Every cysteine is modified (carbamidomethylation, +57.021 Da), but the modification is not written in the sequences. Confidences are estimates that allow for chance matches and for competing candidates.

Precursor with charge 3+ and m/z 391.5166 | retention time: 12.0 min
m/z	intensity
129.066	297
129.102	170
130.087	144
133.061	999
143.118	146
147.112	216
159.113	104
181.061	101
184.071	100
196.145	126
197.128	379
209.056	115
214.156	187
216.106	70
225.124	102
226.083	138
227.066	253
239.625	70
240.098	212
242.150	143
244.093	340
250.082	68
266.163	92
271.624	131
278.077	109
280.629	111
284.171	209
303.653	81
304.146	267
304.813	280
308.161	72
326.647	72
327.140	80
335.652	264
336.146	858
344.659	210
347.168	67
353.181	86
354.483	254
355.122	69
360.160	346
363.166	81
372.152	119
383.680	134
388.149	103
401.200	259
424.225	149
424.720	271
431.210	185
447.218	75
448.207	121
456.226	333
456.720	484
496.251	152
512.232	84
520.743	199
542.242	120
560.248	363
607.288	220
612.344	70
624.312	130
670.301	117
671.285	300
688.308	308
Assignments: [(129.10, "y1-18"), (130.09, "y1-17"), (147.11, "y1"), (214.16, "internal-QI-28"), (216.11, "y3^2"), (226.08, "b2-18"), (227.07, "b2-17"), (242.15, "internal-QI"), (244.09, "b2"), (266.16, "y2-18"), (271.62, "y4-18^2"), (280.63, "y4^2"), (284.17, "y2"), (335.65, "y5-18^2"), (336.15, "y5-17^2"), (344.66, "y5^2"), (355.12, "b3-17"), (372.15, "b3"), (401.20, "y6^2"), (431.21, "y3"), (456.23, "y7-18^2"), (456.72, "y7-17^2"), (496.25, "y4-64"), (520.74, "y8-17^2"), (542.24, "y4-18"), (560.25, "y4"), (624.31, "y5-64"), (670.30, "y5-18"), (671.29, "y5-17"), (688.31, "y5")]
Shortlist:
- DQQIQEM[Oxidation]HK, 99%
Elemental formula: C47H77N15O18S
Calculated mass: 1171.5292 Da
Error: -1.0 ppm
Matched intensity: 53%
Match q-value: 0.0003
Protein's organism: Ramazzottius varieornatus

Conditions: Species listed for the study: Ramazzottius varieornatus and Hypsibius exemplaris. Two tardigrade species with different desiccation tolerance were compared by proteomics of their isolated storage cells, aiming to identify protein differences that could explain the tolerance disparity. Storage cells were isolated from starved adult animals of each species. The sample: material: storage cells; treatment: starved 48 h. Digestion of the proteins employed trypsin. Peptides were fragmented with HCD and the spectra were recorded on Orbitrap Exploris 480.